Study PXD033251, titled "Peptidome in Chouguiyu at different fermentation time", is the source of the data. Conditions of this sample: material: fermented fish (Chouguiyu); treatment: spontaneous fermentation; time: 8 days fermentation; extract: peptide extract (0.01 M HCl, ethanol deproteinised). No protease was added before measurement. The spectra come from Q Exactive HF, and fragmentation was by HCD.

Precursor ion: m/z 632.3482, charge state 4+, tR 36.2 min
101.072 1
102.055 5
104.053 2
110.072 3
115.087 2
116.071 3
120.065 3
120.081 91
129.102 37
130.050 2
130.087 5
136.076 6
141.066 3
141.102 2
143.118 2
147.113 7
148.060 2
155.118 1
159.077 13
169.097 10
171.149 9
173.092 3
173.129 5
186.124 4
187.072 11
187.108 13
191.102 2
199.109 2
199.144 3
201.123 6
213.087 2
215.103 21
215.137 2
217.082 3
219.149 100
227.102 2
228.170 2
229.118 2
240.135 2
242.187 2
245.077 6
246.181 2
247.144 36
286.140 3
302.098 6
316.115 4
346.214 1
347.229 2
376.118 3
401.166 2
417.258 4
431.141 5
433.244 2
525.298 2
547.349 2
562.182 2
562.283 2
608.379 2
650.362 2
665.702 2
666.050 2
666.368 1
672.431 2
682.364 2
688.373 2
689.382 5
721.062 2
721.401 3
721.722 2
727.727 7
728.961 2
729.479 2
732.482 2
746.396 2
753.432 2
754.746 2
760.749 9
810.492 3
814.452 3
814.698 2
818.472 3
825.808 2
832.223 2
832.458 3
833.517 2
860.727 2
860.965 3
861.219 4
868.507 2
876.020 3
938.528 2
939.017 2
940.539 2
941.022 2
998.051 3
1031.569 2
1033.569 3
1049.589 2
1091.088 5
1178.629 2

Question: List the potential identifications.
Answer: FVVDADEMYLKGKLVKKEGGKAT (confidence 99%)

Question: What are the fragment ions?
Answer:
102.055: y1-H2O
104.053: immonium M
120.065: y1
120.081: immonium F
136.076: immonium Y
159.077: int(DA-CO)
171.149: int(VV-CO)
173.092: y2-H2O
186.124: int(KG)
187.072: int(DA)
187.108: int(VD-CO)
191.102: y2
199.144: int(VV)
215.103: int(VD)
217.082: int(DE-CO)
219.149: a2
228.170: int(VK)
242.187: int(LK)
245.077: int(DE)
247.144: b2
286.140: int(VDA)
302.098: int(DAD)
316.115: int(ADE)
346.214: b3
376.118: int(DEM)
401.166: int(VDAD)
431.141: int(DADE)
433.244: y5
562.283: y6
608.379: y12 2+
665.702: y18 3+
672.431: y13 2+
689.382: y19 3+
727.727: y20 3+
728.961: y14 2+
760.749: y21 3+
810.492: y15 2+
818.472: y8
876.020: y16 2+
940.539: y17 2+
998.051: y18 2+
1033.569: y19 2+
1091.088: y20 2+

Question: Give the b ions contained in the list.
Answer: b2 and b3.

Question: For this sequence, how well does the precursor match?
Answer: From the calculated m/z, 632.3464, an error of +2.9 ppm follows.